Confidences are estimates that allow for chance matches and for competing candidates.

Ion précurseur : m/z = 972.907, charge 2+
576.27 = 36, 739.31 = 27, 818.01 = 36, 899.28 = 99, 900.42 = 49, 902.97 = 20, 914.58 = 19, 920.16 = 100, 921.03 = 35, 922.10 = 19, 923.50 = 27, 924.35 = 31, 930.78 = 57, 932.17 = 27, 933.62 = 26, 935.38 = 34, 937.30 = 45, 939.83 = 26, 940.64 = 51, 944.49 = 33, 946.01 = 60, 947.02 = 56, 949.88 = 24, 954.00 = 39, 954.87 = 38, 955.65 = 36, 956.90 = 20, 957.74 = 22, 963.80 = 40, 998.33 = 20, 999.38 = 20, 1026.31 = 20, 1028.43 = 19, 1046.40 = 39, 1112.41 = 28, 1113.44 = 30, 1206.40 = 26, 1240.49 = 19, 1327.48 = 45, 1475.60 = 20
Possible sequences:
1. YFC[Carbamidomethyl]FSQNVC[Carbamidomethyl]YDTANR - 99%
Molecular formula: C84H117N23O27S2
Share of listed intensity explained: 34%
Bonds covered: 8 of 14
Organism: Eubacterium limosum
Neutral mass: 1943.799 Da
Stretches of unproven order: Y1-F2, C3-F4, D11-R15
Fragment assignments:
576.27: y5
739.31: y6
899.28: y7
998.33: y8
1112.41: y9
1240.49: y10
1327.48: y11
818.01: y13++
1046.40: b8
1206.40: b9
1028.43: b8-H2O
963.80: precursor-H2O++
900.42: y7 13C

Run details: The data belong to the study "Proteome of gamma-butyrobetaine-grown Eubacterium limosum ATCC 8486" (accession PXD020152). Taxonomy: Eubacterium limosum. Recorded for this sample: strain: ATCC 8486; genome: CP019962.1; material: cells; treatment: gamma-butyrobetaine as growth substrate; dose: 50 mM; medium: defined anaerobic low salt medium. Cleaved with trypsin. The instrument in this experiment was Orbitrap Fusion. Fragment masses are of low resolution, good to about 0.5 m/z.